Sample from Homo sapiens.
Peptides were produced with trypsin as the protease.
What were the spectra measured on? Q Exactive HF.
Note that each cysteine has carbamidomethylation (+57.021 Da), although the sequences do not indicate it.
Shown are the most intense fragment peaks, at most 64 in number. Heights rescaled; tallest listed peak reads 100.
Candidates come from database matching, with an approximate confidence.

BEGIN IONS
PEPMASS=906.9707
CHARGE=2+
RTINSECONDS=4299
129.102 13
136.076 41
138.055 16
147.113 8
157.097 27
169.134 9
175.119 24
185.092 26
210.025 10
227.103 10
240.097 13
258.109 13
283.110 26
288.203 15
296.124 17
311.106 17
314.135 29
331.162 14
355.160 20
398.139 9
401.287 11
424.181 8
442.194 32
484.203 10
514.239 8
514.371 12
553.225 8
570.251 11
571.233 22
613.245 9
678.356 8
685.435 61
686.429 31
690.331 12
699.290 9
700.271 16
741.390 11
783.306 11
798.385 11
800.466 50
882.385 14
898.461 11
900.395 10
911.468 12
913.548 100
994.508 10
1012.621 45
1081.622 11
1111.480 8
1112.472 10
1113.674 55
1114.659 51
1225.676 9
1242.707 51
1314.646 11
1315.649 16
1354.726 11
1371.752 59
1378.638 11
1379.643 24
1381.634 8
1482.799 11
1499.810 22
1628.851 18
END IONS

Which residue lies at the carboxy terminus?
Residue: arginine (R).

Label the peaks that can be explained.
- y_1 +R, 175.119
- y_2 +I, 288.203
- y_3 +I, 401.287
- y_4 +L, 514.371
- y_6 +GN, 685.435
- y_7 +D, 800.466
- y_8 +L, 913.548
- y_9 +V, 1012.621
- y_10 +T, 1113.674
- y_11 +E, 1242.707
- y_12 +Q[Deamidated], 1371.752
- y_13 +Q, 1499.810
- y_14 +E, 1628.851
- b_2 +SP, 185.092
- b_3 +E, 314.135
- b_4 +Q, 442.194
- b_5 +Q[Deamidated], 571.233
- b_8 +ETV, 900.395
- y_11-NH3, 1225.676
- y_12-NH3, 1354.726
- b_3-H2O, 296.124
- b_4-H2O, 424.181
- b_5-H2O, 553.225
- b_8-H2O, 882.385
- b_10-NH3, 1111.480
- a_2, 157.097
- p-NH3++, 898.461
- internal-PE, 227.103
- internal-EQ-H2O, 240.097
- internal-EQ, 258.109
- internal-PEQ, 355.160
- internal-PEQQ[Deamidated], 484.203
- internal-PEQQ[Deamidated]E, 613.245

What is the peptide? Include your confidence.
SPEQQ[Deamidated]ETVLDGNLIIR
Assignment confidence: firm, 99%